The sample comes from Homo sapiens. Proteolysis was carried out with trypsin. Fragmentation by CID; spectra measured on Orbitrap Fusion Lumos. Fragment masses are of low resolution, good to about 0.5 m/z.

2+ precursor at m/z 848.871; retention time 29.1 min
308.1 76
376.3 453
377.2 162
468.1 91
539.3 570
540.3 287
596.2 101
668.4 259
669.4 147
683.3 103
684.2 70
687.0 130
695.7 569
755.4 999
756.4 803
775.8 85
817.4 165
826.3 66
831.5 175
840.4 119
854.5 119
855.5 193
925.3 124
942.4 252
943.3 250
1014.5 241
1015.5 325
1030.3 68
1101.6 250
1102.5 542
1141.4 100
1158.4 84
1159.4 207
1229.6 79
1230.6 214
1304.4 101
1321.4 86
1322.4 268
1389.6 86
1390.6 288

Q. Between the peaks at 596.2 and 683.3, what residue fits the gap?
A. Delta = 87.1; match: serine (S) (residue mass 87.0).

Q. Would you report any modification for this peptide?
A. Yes, list carbamidomethylation on C2, carbamidomethylation on C3, carbamidomethylation on C6 and a TMT 6/10/11-plex tag on K11.

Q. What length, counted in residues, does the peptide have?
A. Its length is 11 residues.

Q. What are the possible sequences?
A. FC[+57.0215]C[+57.0215]QSC[+57.0215]VSEYK[+229.1629]
Probability: 0.99
Close rivals: nothing close

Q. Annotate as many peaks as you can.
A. 308.1 is b2, 376.3 is y1, 377.2 is y1 13C, 468.1 is b3, 539.3 is y2, 596.2 is b4, 668.4 is y3, 669.4 is y3 13C, 683.3 is b5, 695.7 is y9++, 755.4 is y4, 775.8 is y10++, 826.3 is b6-NH3, 854.5 is y5, 925.3 is b7-NH3, 942.4 is b7, 1014.5 is y6, 1101.6 is y7, 1141.4 is b9-NH3, 1158.4 is b9, 1229.6 is y8, 1304.4 is b10-NH3, 1321.4 is b10, 1389.6 is y9

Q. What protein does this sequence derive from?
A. Zinc finger MYM-type protein 2 (ZMYM2, Q9UBW7), residues 493 to 503.